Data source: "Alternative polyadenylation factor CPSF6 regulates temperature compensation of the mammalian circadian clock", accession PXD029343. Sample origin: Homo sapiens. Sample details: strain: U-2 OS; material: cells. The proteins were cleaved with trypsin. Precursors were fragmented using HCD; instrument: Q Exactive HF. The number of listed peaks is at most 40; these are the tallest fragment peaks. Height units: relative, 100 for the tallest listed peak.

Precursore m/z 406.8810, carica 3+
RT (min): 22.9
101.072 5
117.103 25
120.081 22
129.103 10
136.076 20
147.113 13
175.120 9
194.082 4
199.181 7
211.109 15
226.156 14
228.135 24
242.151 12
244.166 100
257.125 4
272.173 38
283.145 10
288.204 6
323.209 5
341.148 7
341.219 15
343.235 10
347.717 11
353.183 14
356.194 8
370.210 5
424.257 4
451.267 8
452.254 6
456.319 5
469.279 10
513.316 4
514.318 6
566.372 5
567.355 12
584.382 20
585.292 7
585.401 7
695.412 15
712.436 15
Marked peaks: 175.120 = y(1) +R, 272.173 = y(2) +P, 228.135 = b(3) +AGV, 101.072 = a(2)
Sequence: AGVHAPEEVGPR (weak, 55%); KANRPYDEPK as its M+1 isotope (very weak, 5%)
Probable second peptide in the scan: VQQLVPK [z=2] - 147.113 = y(1), 244.166 = y(2), 343.235 = y(3), 356.194 = b(3), 456.319 = y(4), 469.279 = b(4), 712.436 = y(6)